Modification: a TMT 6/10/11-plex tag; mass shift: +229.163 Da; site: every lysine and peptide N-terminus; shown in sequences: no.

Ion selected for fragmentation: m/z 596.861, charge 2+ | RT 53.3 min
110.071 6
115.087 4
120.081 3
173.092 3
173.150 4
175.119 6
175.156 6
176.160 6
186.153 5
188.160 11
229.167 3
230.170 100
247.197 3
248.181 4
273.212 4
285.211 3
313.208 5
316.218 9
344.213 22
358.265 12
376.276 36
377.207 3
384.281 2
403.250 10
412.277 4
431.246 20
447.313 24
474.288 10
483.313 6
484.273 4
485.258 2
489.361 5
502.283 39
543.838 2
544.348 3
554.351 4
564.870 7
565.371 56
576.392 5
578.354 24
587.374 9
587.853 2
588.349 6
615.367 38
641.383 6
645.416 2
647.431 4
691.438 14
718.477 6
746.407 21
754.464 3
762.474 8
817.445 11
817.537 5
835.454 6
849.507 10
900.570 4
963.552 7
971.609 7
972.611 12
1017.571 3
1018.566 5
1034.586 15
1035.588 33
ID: NSALMAK - 99%
Elemental formula: C46[13C]8H95N11[15N]2O14S | Matched intensity: 60% | Backbone bonds with an ion: 6 of 6 | Order taken from the database: none
Assignments:
230.17: whole tag
502.28: b3
615.37: b4
376.28: y1
447.31: y2
578.35: y3
344.21: b1
746.41: b5
431.25: b2
691.44: y4
358.27: y1-H2O
817.45: b6
474.29: a3
403.25: a2
849.51: y6
587.37: a4
316.22: a1
762.47: y5
588.35: p-NH3++
484.27: b3-H2O
587.85: p-H2O++
485.26: b3-NH3

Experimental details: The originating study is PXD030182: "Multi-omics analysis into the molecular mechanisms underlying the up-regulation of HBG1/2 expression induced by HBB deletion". Species: Homo sapiens. The study asks how homozygous knockout of HBB in the human erythroid progenitor cell line HUDEP2 leads to up-regulation of HBG1/2 (fetal globin). Wild-type and HBB-knockout cells (three biological replicates each) were compared by ATAC-seq, RNA-seq, TMT-labelled proteomics and TiO2-enriched phosphoproteomics. Sample conditions: strain: HUDEP2; material: cells; mixed conditions: wild type and HBB knockout. Digestion: trypsin. Fragmentation was carried out by HCD, with LTQ Orbitrap as the instrument.